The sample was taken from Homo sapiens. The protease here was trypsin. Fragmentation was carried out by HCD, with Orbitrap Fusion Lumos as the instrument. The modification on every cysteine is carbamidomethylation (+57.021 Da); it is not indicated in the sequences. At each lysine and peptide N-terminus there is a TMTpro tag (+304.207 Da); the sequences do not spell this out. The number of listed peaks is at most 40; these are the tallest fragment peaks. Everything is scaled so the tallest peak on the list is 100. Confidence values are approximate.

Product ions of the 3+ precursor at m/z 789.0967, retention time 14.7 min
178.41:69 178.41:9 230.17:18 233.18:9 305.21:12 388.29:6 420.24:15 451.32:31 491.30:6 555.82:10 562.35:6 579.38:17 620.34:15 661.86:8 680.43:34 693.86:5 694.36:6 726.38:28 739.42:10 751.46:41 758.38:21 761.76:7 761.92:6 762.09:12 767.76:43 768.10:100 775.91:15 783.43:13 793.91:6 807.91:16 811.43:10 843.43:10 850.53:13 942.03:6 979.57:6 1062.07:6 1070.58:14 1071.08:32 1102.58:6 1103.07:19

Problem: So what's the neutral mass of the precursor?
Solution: Multiplying (m/z − 1.00728) by 3 gives a neutral mass of 2364.268 Da.

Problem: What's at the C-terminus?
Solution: K, lysine.

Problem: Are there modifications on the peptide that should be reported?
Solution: Yes. To report: oxidation on M6.

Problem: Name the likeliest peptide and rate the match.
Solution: DKEEEM[Oxidation]EVATQK
Est. probability: 99%

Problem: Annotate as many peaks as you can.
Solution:
tag ion 305.21
b1 420.24
y1 451.32
b3++ 491.30
b4++ 555.82
y2-NH3 562.35
y2 579.38
b5++ 620.34
y3 680.43
b6++ 693.86
b6++ isotope 694.36
y4 751.46
b7++ 758.38
parent-CH4SO+++ 767.76
parent-CH4SO+++ isotope 768.10
parent-NH3+++ 783.43
b8++ 807.91
b9++ 843.43
y5 850.53
y6 979.57

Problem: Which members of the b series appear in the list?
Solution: b1, b3, b4, b5, b6, b7, b8 and b9.

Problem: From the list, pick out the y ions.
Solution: y1, y2, y3, y4, y5 and y6.

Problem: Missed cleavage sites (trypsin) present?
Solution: 1, namely after K2.

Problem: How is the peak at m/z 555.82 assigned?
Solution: The peak at m/z 555.82 is assigned to b4++, which represents the first 4 residues (DKEE), charge 2+.